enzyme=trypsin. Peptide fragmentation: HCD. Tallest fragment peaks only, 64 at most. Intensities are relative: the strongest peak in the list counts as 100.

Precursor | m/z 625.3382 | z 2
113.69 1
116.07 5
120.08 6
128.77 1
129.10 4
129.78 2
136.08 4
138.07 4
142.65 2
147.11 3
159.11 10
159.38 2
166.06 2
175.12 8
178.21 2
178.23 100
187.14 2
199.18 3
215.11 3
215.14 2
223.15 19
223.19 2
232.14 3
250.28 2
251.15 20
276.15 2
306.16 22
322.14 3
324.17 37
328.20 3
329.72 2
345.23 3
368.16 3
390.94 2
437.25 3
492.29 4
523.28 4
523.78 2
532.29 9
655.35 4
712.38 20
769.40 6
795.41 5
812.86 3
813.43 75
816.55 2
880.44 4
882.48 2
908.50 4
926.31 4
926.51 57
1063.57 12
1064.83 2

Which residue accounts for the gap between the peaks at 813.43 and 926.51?
Delta = 113.08; match: leucine or isoleucine (L/I) (residue mass 113.08).

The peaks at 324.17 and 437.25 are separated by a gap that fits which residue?
A residue mass of 113.08, that of leucine or isoleucine (L/I), matches the observed gap of 113.08.

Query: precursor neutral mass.
1248.662 Da, the result of (m/z minus 1.00728) times 2.

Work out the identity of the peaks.
* 175.12 = y1 +R
* 232.14 = y2 +G
* 345.23 = y3 +L
* 492.29 = y4 +F
* 655.35 = y5 +Y
* 712.38 = y6 +G
* 813.43 = y7 +T
* 926.51 = y8 +L
* 1063.57 = y9 +H
* 532.29 = y9^2+
* 324.17 = b3 +SVH
* 437.25 = b4 +L
* 215.11 = y2-NH3
* 328.20 = y3-NH3
* 795.41 = y7-H2O
* 908.50 = y8-H2O
* 523.28 = y9-H2O^2+
* 523.78 = y9-NH3^2+
* 306.16 = b3-H2O
* 159.11 = a2
* 187.14 = int LT-CO
* 215.14 = int LT
* 223.15 = int HL-CO
* 251.15 = int HL
* 322.14 = int TGY
* 368.16 = int GYF
* 120.08 = Imm-F
* 136.08 = Imm-Y

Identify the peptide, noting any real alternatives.
SVHLTGYFLGR (very high)